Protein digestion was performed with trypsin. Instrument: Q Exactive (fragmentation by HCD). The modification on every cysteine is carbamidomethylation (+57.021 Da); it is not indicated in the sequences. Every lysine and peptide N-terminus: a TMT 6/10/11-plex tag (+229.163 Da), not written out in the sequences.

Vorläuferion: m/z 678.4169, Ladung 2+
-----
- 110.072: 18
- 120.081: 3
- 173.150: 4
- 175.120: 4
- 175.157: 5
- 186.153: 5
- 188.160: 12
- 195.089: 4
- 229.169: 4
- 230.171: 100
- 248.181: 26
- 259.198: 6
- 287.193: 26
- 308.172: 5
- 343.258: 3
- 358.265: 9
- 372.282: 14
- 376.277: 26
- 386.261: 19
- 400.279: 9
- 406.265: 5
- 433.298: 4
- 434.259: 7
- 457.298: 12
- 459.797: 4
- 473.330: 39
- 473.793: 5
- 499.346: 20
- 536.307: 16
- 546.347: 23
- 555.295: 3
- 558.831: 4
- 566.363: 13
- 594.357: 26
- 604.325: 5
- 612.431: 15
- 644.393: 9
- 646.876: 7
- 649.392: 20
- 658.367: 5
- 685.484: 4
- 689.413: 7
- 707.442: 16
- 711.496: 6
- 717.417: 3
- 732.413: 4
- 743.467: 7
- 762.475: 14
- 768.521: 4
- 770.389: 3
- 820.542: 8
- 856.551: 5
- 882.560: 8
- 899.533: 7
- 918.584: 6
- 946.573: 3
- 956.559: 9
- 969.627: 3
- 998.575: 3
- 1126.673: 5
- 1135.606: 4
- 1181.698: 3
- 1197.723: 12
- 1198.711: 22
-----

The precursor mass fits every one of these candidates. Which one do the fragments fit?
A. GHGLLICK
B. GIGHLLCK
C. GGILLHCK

It is B, GIGHLLCK.

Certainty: 0.99
Ions assigned: 376.277 (y1); 536.307 (y2); 649.392 (y3); 762.475 (y4); 899.533 (y5); 956.559 (y6); 287.193 (b1); 400.279 (b2); 457.298 (b3); 594.357 (b4); 707.442 (b5); 358.265 (y1-H2O); 259.198 (a1); 372.282 (a2); 566.363 (a4); 308.172 (internal-IGH); 110.072 (immonium H); 230.171 (cleaved tag)